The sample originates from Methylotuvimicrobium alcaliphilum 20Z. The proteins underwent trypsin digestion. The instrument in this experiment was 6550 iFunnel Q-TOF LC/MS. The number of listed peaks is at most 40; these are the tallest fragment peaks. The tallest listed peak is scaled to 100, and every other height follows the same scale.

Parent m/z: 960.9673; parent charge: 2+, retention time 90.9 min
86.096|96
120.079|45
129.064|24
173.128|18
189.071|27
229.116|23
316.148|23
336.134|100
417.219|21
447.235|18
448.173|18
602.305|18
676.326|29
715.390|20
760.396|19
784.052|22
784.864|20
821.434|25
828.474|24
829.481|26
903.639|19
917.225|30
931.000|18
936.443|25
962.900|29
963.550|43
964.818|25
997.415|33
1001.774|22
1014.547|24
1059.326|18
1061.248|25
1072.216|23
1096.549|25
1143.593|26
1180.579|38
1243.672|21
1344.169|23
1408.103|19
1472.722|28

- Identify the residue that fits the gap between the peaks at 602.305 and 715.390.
  Difference 113.085, in line with leucine or isoleucine (L/I) (residue mass 113.084).

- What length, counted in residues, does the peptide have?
  Peptide length = 16 residues.

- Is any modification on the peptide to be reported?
  No.

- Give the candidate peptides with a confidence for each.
  * MGFIDDVEWILEQTPK | 99%

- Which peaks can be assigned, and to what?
  * 602.305 = y5
* 715.390 = y6
* 828.474 = y7
* 1014.547 = y8
* 1143.593 = y9
* 1472.722 = y12
* 189.071 = b2
* 336.134 = b3
* 86.096 = L/I immonium
* 120.079 = F immonium